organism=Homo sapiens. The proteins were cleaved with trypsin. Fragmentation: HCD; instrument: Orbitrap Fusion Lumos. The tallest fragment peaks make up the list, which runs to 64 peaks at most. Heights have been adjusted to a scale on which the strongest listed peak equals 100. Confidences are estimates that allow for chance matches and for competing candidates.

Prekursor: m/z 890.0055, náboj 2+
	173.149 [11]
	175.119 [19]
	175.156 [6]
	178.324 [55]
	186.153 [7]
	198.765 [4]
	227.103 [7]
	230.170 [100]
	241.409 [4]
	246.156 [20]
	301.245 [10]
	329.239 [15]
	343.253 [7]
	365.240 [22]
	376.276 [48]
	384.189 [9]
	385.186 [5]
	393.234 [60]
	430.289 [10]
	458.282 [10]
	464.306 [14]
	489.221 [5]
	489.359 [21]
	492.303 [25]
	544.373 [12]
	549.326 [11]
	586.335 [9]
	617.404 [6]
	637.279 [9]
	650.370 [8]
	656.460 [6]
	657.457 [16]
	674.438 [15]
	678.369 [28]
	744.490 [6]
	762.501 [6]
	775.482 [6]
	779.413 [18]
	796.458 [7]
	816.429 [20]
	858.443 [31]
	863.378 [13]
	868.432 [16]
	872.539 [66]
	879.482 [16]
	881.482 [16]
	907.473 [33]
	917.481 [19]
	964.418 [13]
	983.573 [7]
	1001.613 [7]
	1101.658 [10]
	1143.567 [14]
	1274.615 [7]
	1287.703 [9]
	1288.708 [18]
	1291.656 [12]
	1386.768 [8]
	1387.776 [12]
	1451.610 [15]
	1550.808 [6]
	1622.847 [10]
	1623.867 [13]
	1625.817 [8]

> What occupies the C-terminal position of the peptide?
Lysine (K)

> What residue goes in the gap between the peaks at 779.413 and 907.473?
The two peaks differ by 128.060; this matches glutamine (Q), residue mass 128.059.

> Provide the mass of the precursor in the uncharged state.
Mass (neutral) 1777.996 Da, computed as (m/z − 1.00728) × 2.

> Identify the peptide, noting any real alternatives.
(tmt)-YVGETQPTGQIK(tmt) (confidence 99%)

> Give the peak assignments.
y1 at 376.276 | y2 at 489.359 | y4 at 674.438 | y5 at 775.482 | y6 at 872.539 | y8 at 1101.658 | y10 at 1287.703 | y11 at 1386.768 | b1 at 393.234 | b2 at 492.303 | b3 at 549.326 | b4 at 678.369 | b5 at 779.413 | b6 at 907.473 | y7-NH3 at 983.573 | a1 at 365.240 | a2 at 464.306 | a4 at 650.370 | a6 at 879.482 | precursor-NH3^2 at 881.482 | internal QPTG at 384.189 | intact tag at 230.170 | y11 M+1 at 1387.776
Probably mixed in: (tmt)-VEQTETPEMMEAR, charge 2, m/z 890.42; its peaks: y1 at 175.119 | y2 at 246.156 | b2 at 458.282 | y5 at 637.279 | b5 at 816.429 | y7 at 863.378 | b6 at 917.481 | y8 at 964.418 | b8 at 1143.567 | b9 at 1274.615 | y12 at 1451.610